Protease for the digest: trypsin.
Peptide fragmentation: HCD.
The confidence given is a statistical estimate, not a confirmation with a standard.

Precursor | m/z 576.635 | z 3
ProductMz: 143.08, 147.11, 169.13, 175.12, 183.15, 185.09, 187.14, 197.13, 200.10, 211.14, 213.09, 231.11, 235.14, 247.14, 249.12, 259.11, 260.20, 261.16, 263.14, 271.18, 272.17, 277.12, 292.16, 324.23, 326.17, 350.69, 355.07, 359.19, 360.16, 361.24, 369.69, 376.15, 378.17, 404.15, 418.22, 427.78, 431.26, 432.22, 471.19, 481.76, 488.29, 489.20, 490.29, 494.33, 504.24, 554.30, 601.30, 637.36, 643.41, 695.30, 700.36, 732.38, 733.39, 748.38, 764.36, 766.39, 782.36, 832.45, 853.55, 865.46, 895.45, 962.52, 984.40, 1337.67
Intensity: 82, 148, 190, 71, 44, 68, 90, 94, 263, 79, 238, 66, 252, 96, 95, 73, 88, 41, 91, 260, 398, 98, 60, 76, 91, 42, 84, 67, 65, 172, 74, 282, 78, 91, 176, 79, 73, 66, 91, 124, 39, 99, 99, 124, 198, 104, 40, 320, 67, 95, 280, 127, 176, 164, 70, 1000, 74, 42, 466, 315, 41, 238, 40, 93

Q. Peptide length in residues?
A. Its length is 14 residues.

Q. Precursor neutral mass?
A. Evaluating 3 × (m/z − 1.00728) gives 1726.883 Da.

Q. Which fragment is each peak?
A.
* 147.11 = y1
* 235.14 = a2
* 260.20 = y2
* 263.14 = b2
* 326.17 = internal-PVE
* 360.16 = internal-FET-H2O
* 361.24 = y3
* 376.15 = internal-PDY
* 378.17 = internal-FET
* 432.22 = b7^2+
* 481.76 = y8^2+
* 488.29 = b4
* 490.29 = y4
* 504.24 = internal-YKPD
* 554.30 = y9-H2O^2+
* 637.36 = y5
* 733.39 = y12^2+
* 748.38 = b6-H2O
* 766.39 = b6
* 865.46 = y7
* 962.52 = b8
* 1337.67 = y11

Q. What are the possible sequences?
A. VYKPDYPVEFETIK - 0.99
Looks chimeric with: AAGVPIIVAVNK/2 at m/z 576.36, with b2 143.08, b3 200.10, y2 261.16, y4 431.26, y6 643.41, y8 853.55